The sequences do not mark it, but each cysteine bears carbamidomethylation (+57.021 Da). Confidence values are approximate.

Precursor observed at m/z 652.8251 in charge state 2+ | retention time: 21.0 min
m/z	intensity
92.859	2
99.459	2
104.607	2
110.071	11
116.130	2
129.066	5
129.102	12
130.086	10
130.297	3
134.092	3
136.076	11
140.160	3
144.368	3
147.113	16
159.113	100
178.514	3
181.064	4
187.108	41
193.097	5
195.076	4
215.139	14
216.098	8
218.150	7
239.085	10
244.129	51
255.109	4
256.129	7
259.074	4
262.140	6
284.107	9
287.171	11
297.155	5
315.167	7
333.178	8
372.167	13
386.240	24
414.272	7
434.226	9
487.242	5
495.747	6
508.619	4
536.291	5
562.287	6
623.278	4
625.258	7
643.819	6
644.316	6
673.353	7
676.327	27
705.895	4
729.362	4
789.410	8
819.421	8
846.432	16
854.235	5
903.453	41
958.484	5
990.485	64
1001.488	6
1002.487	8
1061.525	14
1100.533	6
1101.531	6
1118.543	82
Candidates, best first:
  SVGASGGLNQTADK (prob. 99%)
Modifications: none | Molecular formula: C52H89N17O22 | Calculated monoisotopic mass: 1303.6368 Da | Backbone bonds with an ion: 12 of 13 | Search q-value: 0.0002 | Neutral mass: 1303.636 Da
Fragment assignments:
| m/z | ion |
|---|---|
| 147.113 | y(1) +K |
| 262.140 | y(2) +D |
| 333.178 | y(3) +A |
| 434.226 | y(4) +T |
| 562.287 | y(5) +Q |
| 676.327 | y(6) +N |
| 789.410 | y(7) +L |
| 846.432 | y(8) +G |
| 903.453 | y(9) +G |
| 990.485 | y(10) +S |
| 495.747 | y(10) 2+ |
| 1061.525 | y(11) +A |
| 1118.543 | y(12) +G |
| 187.108 | b(2) +SV |
| 244.129 | b(3) +G |
| 315.167 | b(4) +A |
| 129.102 | y(1)-H2O |
| 130.086 | y(1)-NH3 |
| 1100.533 | y(12)-H2O |
| 297.155 | b(4)-H2O |
| 159.113 | a(2) |
| 287.171 | a(4) |
| 643.819 | p-H2O 2+ |
| 644.316 | p-NH3 2+ |
| 129.066 | internal GA |
| 216.098 | internal GAS |
| 1101.531 | y(12)-H2O isotope |

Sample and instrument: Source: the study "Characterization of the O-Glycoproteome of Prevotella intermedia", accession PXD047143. The sample is from Prevotella intermedia ATCC 25611 = DSM 20706. Experimental condition: strain: ATCC 25611. The digesting enzyme was trypsin. For these measurements the instrument was Orbitrap Fusion Lumos.